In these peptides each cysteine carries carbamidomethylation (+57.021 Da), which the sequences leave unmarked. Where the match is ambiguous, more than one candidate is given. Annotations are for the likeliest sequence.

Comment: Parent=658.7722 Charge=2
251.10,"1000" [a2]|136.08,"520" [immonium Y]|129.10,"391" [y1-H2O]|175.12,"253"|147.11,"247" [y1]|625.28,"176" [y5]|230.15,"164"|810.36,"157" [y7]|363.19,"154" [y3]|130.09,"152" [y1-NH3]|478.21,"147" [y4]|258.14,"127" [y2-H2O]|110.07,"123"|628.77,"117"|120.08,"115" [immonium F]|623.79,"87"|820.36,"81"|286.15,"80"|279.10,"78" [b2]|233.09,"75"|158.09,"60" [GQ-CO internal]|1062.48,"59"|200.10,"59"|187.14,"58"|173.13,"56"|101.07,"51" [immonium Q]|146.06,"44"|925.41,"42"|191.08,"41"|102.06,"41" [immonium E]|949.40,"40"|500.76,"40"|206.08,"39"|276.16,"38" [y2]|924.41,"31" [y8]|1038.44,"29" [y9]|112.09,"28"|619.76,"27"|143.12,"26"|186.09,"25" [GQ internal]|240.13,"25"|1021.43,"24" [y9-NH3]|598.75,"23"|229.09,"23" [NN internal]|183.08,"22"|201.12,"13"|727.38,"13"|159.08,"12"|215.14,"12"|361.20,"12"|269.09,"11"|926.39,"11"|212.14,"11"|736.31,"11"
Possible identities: {"DYNNGQFDSEK": "high, 99%"}
Molecular formula: C55H77N15O23
Monoisotopic mass: 1315.5317 Da
Error: -1.4 ppm
Bond coverage: 8 of 10
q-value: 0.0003
Neutral mass: 1315.530 Da

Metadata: Material from Arabidopsis thaliana was analysed. The sample: strain: Col-0; material: roots; treatment: naphthyl acetic acid; dose: 5 µM; time: 3 days after treatment (17 days growth); medium: 0.3x Murashige and Skoog, 1% sucrose, liquid; extract: anti-GFP co-immunoprecipitation of crosslinked microsomes. The proteins underwent trypsin digestion. Measured on Q Exactive.